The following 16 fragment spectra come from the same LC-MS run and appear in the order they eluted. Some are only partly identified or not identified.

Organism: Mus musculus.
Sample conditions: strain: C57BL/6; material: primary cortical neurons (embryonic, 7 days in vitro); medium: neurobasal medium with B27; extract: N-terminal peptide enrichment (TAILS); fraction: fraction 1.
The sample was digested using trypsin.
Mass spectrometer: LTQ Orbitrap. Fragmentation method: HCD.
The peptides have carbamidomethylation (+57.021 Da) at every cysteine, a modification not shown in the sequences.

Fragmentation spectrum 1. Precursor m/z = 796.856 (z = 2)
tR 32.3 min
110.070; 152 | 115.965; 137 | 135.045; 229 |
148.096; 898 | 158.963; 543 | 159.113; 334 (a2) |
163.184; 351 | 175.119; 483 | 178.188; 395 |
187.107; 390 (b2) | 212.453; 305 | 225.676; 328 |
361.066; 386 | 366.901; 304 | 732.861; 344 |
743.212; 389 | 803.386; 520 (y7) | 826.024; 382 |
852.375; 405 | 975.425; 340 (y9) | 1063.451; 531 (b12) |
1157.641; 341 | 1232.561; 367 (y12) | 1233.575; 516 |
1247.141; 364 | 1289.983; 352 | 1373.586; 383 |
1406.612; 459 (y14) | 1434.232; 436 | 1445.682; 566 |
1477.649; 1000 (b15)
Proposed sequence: [+28.0313]-SASSGAEGDVSSEREP (0.40) / anything else (0.60)

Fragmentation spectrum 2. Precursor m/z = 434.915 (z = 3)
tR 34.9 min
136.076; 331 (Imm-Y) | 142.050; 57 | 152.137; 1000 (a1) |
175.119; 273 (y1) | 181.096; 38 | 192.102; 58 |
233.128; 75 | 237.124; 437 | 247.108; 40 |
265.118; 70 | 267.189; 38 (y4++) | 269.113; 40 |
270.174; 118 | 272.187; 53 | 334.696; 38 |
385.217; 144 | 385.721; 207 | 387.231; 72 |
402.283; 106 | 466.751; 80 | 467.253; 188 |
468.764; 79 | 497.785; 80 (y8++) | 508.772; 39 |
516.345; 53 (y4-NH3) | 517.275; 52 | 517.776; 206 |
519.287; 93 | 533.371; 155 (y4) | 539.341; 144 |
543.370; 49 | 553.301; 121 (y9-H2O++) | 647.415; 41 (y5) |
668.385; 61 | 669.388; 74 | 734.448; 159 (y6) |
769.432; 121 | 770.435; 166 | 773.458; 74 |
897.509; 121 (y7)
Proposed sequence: [+32.0564]-FEPYSNPTK[+32.0564]R (0.90)
Modified residues: a deuterated dimethyl label on the N-terminus and a deuterated dimethyl label on K9

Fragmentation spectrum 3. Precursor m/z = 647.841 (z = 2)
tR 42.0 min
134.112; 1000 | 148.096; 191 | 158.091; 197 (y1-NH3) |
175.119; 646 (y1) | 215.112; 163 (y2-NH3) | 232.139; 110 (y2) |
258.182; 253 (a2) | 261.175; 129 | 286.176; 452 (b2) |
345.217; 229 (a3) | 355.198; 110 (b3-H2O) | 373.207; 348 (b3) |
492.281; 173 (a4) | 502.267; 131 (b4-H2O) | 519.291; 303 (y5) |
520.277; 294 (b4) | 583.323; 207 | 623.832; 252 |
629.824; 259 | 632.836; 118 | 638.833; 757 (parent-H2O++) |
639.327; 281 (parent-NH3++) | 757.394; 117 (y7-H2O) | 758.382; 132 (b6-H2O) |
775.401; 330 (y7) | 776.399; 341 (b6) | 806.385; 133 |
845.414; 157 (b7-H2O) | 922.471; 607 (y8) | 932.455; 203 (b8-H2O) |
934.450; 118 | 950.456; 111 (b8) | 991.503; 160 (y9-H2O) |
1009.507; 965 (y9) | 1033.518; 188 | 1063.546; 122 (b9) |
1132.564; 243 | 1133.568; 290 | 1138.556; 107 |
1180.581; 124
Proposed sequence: SK[+70.0419]SFQQSSLGR (0.55) / anything else (0.45)

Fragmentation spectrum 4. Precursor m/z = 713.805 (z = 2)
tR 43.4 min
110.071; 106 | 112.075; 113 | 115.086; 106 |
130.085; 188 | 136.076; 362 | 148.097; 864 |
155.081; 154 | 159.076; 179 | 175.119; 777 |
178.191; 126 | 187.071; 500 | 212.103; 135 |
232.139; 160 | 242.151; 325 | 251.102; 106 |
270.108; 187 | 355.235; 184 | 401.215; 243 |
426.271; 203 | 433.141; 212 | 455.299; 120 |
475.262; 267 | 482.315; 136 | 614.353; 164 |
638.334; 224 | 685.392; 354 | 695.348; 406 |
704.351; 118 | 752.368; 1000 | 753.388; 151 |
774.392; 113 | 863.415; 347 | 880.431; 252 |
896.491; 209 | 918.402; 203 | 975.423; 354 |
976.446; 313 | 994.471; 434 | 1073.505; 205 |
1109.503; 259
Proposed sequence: none found

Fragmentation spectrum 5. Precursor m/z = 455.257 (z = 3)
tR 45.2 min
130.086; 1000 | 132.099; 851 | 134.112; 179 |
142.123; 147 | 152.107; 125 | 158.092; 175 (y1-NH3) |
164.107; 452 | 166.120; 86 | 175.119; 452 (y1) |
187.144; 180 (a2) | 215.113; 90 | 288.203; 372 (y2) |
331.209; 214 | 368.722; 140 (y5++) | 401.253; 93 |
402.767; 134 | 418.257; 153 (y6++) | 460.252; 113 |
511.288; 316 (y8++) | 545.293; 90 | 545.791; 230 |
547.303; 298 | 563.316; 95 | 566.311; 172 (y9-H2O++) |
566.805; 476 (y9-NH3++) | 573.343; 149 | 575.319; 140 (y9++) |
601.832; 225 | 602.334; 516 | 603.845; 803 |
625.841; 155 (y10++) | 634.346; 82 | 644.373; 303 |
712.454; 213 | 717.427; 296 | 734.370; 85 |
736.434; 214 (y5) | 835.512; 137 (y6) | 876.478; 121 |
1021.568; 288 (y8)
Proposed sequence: LTQGEVYK[+28.0313]ELR (0.85) / anything else (0.15)
Modified residues: dimethylation on K8

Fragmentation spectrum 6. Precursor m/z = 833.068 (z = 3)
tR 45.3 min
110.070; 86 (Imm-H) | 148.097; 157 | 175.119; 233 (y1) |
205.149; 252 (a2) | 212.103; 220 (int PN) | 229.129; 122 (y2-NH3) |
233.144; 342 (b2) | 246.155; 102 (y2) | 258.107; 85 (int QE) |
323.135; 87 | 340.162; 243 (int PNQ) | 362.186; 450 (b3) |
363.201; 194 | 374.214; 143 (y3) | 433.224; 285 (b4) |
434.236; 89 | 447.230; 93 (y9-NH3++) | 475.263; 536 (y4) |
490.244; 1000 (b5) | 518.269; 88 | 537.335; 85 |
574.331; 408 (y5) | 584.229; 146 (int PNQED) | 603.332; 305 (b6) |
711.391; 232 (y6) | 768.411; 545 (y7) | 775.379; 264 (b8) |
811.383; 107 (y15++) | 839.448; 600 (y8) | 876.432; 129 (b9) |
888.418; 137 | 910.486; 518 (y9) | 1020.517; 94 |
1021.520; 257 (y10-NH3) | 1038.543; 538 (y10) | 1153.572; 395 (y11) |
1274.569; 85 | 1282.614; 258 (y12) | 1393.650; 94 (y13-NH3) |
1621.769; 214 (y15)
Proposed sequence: [+32.0564]-AEEAGIGDTPNQEDQAAGHVTQAR (0.90)
Modified residues: a deuterated dimethyl label on the N-terminus

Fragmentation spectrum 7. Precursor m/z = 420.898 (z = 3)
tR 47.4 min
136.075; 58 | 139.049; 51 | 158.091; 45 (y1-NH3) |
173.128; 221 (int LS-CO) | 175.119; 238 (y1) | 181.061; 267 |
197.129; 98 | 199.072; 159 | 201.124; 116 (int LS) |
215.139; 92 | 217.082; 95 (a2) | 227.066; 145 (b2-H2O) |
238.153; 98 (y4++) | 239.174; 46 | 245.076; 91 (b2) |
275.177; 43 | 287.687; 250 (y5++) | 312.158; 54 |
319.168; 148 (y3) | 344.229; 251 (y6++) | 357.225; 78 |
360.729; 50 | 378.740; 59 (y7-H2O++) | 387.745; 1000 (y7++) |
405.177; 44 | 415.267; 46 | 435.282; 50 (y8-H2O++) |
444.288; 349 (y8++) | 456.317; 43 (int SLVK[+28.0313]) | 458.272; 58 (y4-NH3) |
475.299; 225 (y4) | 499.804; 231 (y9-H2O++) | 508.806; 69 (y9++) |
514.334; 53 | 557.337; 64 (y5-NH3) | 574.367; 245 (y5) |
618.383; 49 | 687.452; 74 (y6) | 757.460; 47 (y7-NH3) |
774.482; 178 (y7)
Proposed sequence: EDELSLVK[+28.0313]GSR (0.90)
Modified residues: dimethylation on K8

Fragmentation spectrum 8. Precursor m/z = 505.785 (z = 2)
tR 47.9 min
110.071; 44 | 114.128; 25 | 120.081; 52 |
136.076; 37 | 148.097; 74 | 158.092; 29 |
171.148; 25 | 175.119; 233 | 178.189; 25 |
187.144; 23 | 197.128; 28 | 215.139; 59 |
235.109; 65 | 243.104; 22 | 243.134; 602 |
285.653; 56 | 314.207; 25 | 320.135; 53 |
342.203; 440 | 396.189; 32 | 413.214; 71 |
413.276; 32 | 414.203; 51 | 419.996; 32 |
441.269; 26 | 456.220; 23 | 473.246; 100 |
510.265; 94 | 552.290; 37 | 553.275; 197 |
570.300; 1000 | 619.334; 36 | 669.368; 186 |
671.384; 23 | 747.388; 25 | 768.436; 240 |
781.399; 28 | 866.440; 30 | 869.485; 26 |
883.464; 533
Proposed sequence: unknown

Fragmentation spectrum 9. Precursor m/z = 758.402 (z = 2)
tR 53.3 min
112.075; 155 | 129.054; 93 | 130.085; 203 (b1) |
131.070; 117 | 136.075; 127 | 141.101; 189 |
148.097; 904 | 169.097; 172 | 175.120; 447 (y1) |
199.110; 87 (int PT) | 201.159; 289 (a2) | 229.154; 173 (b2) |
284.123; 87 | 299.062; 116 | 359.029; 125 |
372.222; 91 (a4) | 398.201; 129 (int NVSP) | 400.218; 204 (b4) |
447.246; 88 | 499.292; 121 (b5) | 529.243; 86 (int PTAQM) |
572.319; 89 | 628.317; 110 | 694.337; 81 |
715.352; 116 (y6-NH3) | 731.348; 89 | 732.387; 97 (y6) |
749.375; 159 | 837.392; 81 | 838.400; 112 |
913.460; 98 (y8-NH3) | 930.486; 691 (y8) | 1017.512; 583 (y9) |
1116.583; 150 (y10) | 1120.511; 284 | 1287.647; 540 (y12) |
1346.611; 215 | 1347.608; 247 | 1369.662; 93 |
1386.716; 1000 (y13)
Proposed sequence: [+28.0313]-TVGNVSPTAQMVQR (0.90)
Modified residues: dimethylation on the N-terminus

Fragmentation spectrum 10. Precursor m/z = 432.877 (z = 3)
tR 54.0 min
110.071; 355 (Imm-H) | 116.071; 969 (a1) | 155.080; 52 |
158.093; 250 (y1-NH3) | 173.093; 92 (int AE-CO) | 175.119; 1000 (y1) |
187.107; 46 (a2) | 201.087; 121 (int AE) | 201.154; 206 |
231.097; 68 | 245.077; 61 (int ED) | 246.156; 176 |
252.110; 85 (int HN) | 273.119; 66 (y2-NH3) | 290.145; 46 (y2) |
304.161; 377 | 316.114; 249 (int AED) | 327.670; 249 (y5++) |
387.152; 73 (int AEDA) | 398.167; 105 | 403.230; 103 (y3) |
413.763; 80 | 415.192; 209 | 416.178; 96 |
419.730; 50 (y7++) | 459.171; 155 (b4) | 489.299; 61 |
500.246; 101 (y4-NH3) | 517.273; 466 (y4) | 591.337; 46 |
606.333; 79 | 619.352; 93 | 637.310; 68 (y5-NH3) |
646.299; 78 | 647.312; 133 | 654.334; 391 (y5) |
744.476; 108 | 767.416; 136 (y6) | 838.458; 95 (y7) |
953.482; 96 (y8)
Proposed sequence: [+28.0313]-DAEDALHNLDR (0.90)
Modified residues: dimethylation on the N-terminus

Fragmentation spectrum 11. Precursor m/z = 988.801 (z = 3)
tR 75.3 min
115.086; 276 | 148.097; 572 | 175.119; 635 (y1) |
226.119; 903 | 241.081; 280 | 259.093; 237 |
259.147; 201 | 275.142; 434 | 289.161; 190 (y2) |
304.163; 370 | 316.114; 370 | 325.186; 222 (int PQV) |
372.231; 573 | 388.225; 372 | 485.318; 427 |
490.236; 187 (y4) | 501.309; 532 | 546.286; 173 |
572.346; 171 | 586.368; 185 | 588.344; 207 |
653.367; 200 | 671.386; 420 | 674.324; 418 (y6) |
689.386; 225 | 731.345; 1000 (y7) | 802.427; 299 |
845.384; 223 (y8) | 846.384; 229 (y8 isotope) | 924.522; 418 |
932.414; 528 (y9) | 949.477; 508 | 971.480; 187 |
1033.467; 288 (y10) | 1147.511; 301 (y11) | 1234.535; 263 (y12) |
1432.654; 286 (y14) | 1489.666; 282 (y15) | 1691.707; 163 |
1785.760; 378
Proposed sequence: KMIISTM[+15.9949]EPQVSNGPTSNTSNGPSSNNR (0.55) / KM[+15.9949]IISTMEPQVSNGPTSNTSNGPSSNNR (0.35)
Same sequence; the site is what is uncertain.

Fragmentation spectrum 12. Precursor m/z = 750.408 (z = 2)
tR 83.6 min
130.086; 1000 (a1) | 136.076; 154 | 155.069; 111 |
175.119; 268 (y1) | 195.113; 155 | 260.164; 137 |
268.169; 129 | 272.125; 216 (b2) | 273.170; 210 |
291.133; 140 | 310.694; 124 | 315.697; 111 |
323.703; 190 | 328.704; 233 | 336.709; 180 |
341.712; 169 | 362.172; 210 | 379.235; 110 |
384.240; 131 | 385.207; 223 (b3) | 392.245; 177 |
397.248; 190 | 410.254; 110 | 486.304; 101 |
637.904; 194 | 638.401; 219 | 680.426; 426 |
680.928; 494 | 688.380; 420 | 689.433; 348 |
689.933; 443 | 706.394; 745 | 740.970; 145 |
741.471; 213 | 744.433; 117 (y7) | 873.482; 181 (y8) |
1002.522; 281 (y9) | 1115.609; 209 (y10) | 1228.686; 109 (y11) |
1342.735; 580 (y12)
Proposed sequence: [+28.0313]-ENLLEEQGSIALR (0.90)
Modified residues: dimethylation on the N-terminus

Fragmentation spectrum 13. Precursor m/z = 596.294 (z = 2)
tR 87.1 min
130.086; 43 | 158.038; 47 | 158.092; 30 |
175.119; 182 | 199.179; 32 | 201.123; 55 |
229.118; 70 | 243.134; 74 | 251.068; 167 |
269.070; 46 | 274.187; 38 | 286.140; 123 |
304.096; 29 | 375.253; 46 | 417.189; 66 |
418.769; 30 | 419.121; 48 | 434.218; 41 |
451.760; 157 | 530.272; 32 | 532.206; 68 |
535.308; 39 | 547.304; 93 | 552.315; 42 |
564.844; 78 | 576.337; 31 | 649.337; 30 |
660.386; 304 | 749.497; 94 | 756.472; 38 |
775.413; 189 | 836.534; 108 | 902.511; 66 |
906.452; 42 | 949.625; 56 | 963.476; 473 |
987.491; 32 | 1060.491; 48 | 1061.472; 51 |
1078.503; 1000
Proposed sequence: unassigned

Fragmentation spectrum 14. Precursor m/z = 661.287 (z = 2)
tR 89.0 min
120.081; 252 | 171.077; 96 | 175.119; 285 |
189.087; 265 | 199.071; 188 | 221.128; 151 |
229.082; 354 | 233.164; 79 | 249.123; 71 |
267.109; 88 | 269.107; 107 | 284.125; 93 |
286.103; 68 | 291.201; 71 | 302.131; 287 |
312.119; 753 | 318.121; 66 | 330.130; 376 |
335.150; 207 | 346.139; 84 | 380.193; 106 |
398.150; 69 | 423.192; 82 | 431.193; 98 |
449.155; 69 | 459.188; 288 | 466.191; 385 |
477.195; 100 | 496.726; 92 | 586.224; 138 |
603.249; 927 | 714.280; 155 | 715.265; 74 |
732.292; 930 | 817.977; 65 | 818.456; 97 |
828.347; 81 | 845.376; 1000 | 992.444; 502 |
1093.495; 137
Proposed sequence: no confident match

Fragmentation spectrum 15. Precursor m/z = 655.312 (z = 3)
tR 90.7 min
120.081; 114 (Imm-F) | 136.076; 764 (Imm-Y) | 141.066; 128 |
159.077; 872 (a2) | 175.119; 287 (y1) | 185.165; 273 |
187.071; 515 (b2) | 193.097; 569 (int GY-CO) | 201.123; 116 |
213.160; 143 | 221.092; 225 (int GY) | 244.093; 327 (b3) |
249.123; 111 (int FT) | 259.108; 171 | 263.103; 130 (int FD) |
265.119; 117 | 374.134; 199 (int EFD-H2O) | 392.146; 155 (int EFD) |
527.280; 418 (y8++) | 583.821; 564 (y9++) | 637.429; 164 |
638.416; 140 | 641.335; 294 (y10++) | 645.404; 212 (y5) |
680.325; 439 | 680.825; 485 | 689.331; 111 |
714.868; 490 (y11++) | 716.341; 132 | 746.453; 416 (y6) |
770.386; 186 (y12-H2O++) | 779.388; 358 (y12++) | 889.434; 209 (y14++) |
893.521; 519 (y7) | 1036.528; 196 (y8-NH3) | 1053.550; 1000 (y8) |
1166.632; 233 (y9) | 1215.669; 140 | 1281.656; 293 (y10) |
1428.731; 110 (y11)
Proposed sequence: DAGYEFDICFTSVQK[+28.0313]R (0.85) / anything else (0.15)
Modified residues: dimethylation on K15

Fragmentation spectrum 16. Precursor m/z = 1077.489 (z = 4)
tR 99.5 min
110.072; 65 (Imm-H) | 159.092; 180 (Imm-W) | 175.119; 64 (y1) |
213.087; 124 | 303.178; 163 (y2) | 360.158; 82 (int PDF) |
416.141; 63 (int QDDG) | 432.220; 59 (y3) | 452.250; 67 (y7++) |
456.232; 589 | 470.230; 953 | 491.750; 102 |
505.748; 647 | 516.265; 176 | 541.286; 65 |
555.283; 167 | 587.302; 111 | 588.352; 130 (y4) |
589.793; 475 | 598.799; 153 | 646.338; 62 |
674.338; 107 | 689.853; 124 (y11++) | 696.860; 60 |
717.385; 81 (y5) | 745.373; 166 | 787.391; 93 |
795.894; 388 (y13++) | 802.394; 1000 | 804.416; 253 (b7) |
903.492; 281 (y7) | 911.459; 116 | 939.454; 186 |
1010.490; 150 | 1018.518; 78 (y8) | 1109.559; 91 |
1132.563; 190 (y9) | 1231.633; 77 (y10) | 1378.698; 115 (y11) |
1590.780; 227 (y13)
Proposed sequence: [+28.0313]-M[+15.9949]WK[+28.0313]ASAGHAVSITQDDGGADDWETDPDFVNDVSEK[+28.0313]EQR (0.40) / anything else (0.60)